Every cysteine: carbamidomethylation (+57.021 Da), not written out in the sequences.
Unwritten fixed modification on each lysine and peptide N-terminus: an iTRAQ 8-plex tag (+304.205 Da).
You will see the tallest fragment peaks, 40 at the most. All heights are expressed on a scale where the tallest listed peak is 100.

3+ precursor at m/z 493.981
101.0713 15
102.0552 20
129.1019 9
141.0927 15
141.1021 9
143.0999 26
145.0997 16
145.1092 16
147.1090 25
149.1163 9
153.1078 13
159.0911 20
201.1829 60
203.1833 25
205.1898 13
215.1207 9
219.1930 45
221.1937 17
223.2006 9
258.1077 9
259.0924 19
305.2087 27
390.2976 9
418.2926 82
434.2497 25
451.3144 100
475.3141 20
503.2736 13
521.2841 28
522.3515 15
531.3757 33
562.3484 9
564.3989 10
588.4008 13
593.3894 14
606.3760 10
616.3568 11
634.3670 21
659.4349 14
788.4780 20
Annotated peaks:
y1 451.3144
y2 522.3515
y3 593.3894
b1 418.2926
b2 531.3757
b3 659.4349
b4 788.4780
a1 390.2976
imm. Q 101.0713
imm. E 102.0552
tag ion 305.2087
Candidate sequences:
- LIQEVAAK	99%
Modified residues: only the fixed ones; Chemical formula: C53[13C]14H118N16[15N]2O18; Calculated monoisotopic mass: 1478.9282 Da; Explained intensity: 40%; Bonds covered: 7 of 7; From protein: Chaperonin GroEL (groEL2, B0JMZ9)

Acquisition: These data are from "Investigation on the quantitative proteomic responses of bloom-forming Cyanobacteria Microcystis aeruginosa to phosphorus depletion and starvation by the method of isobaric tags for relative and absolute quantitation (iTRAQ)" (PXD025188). The sample was taken from Microcystis aeruginosa. Sample conditions: strain: FACHB-905; material: cells; medium: BG-11 with varied phosphorus; time: 7 days; mixed conditions: phosphorus 5.4 mg/L (2 replicates), 0.054 mg/L (3 replicates), 0 mg/L (3 replicates); fraction: SCX fraction 7. Enzymatic digestion was performed using trypsin. The fragmentation method was HCD, and the measurements were made on Q Exactive HF.